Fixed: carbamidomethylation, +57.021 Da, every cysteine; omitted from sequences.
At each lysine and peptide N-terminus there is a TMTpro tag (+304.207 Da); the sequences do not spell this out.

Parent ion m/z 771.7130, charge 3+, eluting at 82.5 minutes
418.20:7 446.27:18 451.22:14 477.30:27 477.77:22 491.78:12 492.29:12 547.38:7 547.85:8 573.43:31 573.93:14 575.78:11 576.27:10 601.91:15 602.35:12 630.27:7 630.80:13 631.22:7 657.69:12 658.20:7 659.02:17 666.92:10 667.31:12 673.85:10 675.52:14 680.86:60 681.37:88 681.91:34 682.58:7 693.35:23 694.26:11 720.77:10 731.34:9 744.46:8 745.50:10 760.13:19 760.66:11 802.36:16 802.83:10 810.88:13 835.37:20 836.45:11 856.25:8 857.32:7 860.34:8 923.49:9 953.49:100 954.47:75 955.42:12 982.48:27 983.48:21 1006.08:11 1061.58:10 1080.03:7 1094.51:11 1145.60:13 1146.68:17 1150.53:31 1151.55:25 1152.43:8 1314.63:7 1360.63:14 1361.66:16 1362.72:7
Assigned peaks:
b1	418.20
y3	451.22
a2 or y8 2+	477.30
y10-H2O 2+	547.38
b7 2+	573.43
b9 2+	630.80
b4	675.52
b10 2+	680.86
y6	693.35
y6 iso1	694.26
b12 2+ or y14-H2O 2+	810.88
b5	835.37
b5 iso1	836.45
y7	856.25
y8	953.49
y8 iso1	954.47
b6	982.48
b6 iso1	983.48
b7	1145.60
y12-NH3	1314.63
b10	1360.63
Peptide call: LSVACFYGGTPYGGQFER 99%
PTMs: only the fixed ones; Molecular formula: C99[13C]7H154N24[15N]2O30S; Calculated monoisotopic mass: 2312.1220 Da; Precursor mass error: -2.1 ppm; Intensity explained: 45%; Backbone bonds with an ion: 10 of 17; Organism: Homo sapiens

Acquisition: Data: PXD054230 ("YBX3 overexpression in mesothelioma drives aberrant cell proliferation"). Source organism: Homo sapiens. Experimental condition: material: cultured cells; mixed conditions: mesothelioma patient-derived cell lines 7T, 8T, 13T and healthy primary control cells. Digest: trypsin. Data were collected with CID fragmentation on Orbitrap Fusion Lumos. Low-resolution MS/MS; allow 0.5 m/z on fragment masses.